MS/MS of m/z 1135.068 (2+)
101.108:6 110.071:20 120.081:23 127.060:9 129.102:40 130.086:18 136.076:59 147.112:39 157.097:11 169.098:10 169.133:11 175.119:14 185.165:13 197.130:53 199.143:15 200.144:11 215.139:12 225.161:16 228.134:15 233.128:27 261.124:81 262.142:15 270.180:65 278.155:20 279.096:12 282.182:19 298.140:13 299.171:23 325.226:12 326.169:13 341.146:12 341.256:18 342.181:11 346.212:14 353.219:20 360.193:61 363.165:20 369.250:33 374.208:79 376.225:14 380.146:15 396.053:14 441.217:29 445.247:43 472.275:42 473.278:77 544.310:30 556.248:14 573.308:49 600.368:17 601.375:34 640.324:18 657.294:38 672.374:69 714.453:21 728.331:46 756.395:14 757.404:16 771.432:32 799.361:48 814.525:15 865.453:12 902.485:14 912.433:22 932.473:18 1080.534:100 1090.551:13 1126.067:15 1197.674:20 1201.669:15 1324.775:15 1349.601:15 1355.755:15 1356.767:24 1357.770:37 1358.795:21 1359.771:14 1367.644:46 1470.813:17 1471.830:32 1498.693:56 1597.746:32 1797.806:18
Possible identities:
- VPYIAQVMGTEPAIAATDYMK 99%
Modifications: none; Chemical formula: C102H161N23O31S2; Theoretical neutral mass: 2268.1170 Da; Intensity explained: 61%; Bonds covered: 16 of 20; Protein match: Pyruvate dehydrogenase E1 component (VC_2414, Q9KPF4); Precursor neutral mass: 2268.121 Da; Order not fixed by the main ion series: V1-P2, G9-E11, P12-A13
Fragment ions: 101.108 = Imm-K; 129.102 = y1-H2O; 130.086 = y1-NH3; 136.076 = Imm-Y; 147.112 = y1; 169.098 = internal PA; 169.133 = a2; 197.130 = b2; 228.134 = internal QV; 261.124 = y2-NH3; 278.155 = y2; 279.096 = internal DY; 282.182 = internal PAI; 298.140 = internal EPA; 299.171 = internal AQV; 342.181 = b3-H2O; 353.219 = internal PAIA; 360.193 = b3; 374.208 = internal PYI; 380.146 = internal TDY; 441.217 = y3; 445.247 = internal PYIA; 473.278 = b4; 544.310 = b5; 556.248 = y4; 573.308 = internal PYIAQ; 657.294 = y5; 672.374 = b6; 728.331 = y6; 771.432 = b7; 799.361 = y7; 902.485 = b8; 912.433 = y8; 1080.534 = y10; 1126.067 = parent-H2O++; 1367.644 = y13; 1498.693 = y14; 1597.746 = y15

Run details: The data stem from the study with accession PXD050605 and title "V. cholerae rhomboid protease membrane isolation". Sample origin: Vibrio cholerae O1 biovar El Tor str. N16961. Membrane fractions of Vibrio cholerae wild type, a glpG deletion mutant and an rssP insertion mutant were compared by label-free proteomics. The aim was to find proteins that need the rhomboid proteases GlpG or RssP for membrane localization. Sample conditions: strain: N16961; material: membrane fraction; fraction: gel band 10. Cleaved with trypsin. Recorded on Orbitrap Fusion Lumos.